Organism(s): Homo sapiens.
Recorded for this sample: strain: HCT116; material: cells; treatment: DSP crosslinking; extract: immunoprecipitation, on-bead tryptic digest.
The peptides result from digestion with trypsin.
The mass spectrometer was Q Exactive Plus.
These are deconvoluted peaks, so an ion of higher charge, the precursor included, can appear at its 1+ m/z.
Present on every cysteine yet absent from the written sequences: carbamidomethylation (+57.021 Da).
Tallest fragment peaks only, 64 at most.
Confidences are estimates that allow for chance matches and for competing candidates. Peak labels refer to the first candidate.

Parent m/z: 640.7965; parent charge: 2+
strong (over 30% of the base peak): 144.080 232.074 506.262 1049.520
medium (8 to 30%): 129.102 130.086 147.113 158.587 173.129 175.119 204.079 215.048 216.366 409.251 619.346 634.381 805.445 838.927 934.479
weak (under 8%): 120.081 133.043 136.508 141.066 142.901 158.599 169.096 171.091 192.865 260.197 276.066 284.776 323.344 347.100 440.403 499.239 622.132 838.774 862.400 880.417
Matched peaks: [(147.113, "y1"), (260.197, "y2"), (506.262, "y4"), (619.346, "y5"), (805.445, "y7"), (934.479, "y8"), (1049.520, "y9"), (232.074, "b2"), (347.100, "b3"), (129.102, "y1-H2O"), (130.086, "y1-NH3"), (204.079, "a2"), (276.066, "internal CD"), (133.043, "imm. C(cam)")]
Best candidate: ACDESVLMDLK
Confidence in the match: firm, 99%
Chemical formula: C52H89N13O20S2; Precursor error: -0.3 ppm; Matched intensity: 56%; Backbone bonds with an ion: 7 of 10; Source protein: Probable ATP-dependent RNA helicase DDX41 (DDX41, Q9UJV9); Residues whose order the peaks leave open: A1-C2, S5-V6, M8-D9